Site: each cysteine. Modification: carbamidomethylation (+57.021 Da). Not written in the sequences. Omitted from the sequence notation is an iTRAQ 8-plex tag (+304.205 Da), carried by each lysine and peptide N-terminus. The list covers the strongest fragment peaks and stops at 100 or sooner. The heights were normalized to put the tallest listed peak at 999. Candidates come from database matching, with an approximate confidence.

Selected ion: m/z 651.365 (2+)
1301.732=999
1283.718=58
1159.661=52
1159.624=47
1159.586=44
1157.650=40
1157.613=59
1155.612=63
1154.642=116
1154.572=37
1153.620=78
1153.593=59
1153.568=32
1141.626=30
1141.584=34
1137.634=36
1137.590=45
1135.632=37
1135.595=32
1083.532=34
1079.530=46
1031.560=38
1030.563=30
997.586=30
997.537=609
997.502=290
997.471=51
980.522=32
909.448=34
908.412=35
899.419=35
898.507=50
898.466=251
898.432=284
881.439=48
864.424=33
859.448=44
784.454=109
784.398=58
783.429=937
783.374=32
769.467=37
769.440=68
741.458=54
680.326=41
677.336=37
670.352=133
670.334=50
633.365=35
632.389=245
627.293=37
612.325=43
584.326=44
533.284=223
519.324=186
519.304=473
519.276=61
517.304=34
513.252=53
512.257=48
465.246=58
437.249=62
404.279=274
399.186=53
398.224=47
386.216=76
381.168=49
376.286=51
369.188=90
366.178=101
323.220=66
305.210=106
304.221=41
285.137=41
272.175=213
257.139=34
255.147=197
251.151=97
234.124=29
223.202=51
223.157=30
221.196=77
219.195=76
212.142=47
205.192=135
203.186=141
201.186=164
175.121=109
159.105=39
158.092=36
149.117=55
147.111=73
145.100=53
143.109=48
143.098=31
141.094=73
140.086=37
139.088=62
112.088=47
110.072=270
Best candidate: VDLHFNPR
ID confidence: very high, 99%
Runners-up: -
Elemental formula: C52[13C]7H92N17[15N]O15; Theoretical neutral mass: 1300.7195 Da; Matched intensity: 48%; Bonds covered: 7 of 7; Source protein: Galectin (LGALS2, A0ABI7ZHP8); Location: 74-81; Protein's organism: Felis catus; Order not fixed by the main ion series: none
Ion assignments: y1 (175.121), y2 (272.175), y3 (386.216), y4 (533.284), y5 (670.334), y6 (783.429), y7 (898.466), b1 (404.279), b2 (519.304), b3 (632.389), b4 (769.440), b6 (1030.563), y1-17 (158.092), y2-17 (255.147), y3-17 (369.188), y7-17 (881.439), b5-18 (898.507), a1 (376.286), a4 (741.458), parent (1301.732), internal DLH (366.178), H immonium (110.072), R-17 immonium (112.088), b6 13C (1031.560)

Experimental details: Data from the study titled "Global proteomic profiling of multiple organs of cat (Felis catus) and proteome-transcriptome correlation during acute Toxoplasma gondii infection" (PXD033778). Sample organism: Felis catus. Sample conditions: time: 7 days post-infection. Proteins were proteolysed with trypsin. Instrument for these spectra: TripleTOF 5600.